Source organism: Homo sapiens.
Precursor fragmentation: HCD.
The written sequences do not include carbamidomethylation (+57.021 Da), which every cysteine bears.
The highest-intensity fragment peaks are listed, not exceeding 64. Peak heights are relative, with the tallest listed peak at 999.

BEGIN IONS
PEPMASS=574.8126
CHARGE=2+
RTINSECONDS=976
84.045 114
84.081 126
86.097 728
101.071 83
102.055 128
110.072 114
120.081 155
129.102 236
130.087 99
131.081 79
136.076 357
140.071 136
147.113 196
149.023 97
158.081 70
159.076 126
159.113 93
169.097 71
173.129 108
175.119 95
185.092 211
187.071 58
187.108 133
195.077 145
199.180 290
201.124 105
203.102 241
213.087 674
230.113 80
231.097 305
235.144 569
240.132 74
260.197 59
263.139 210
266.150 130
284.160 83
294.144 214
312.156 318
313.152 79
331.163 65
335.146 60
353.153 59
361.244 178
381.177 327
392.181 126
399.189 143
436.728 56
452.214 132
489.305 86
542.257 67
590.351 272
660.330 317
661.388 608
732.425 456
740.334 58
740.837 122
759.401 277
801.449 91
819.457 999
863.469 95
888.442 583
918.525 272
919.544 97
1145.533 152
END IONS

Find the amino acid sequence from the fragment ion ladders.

The precursor sits at m/z 574.8126 with charge 2+, so the neutral mass is 1147.611 Da.

y series, read from the C-terminus, starting from water plus a proton (19.018):
y1 147.113: +128.095 = K
y2 260.197: +113.084 = L/I
y3 361.244: +101.047 = T
y4 489.305: +128.061 = Q
y5 590.351: +101.046 = T
y6 661.388: +71.037 = A
y7 732.425: +71.037 = A
y8 819.457: +87.032 = S
y9 918.525: +99.068 = V
Intact peptide (MH+) less the final y ion: 230.09 = a gap that could be E + T, or M + V

What the steps support is [gap 230.09]VSAATQTLK; they leave the rest open. L = Leu or Ile.

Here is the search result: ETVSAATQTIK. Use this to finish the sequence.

230.09 = ET (calculated 230.090)
Calculated mass 1147.608 Da; observed 1147.611 Da.

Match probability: 0.99
Fragment assignments:
- 147.113: y1 +K
- 260.197: y2 +I
- 361.244: y3 +T
- 489.305: y4 +Q
- 590.351: y5 +T
- 661.388: y6 +A
- 732.425: y7 +A
- 819.457: y8 +S
- 918.525: y9 +V
- 231.097: b2 +ET
- 129.102: y1-H2O
- 130.087: y1-NH3
- 801.449: y8-H2O
- 213.087: b2-H2O
- 312.156: b3-H2O
- 399.189: b4-H2O
- 102.055: a1
- 203.102: a2
- 131.081: SA-CO internal
- 159.076: SA internal
- 159.113: VS-CO internal
- 169.097: VS-H2O internal
- 173.129: TV-CO internal
- 187.108: VS internal
- 201.124: TV internal
- 230.113: TQ internal
- 313.152: TQT-H2O internal
- 331.163: TQT internal
- 84.045: E-H2O immonium
- 84.081: K-NH3 immonium
- 86.097: L/I immonium
- 101.071: Q immonium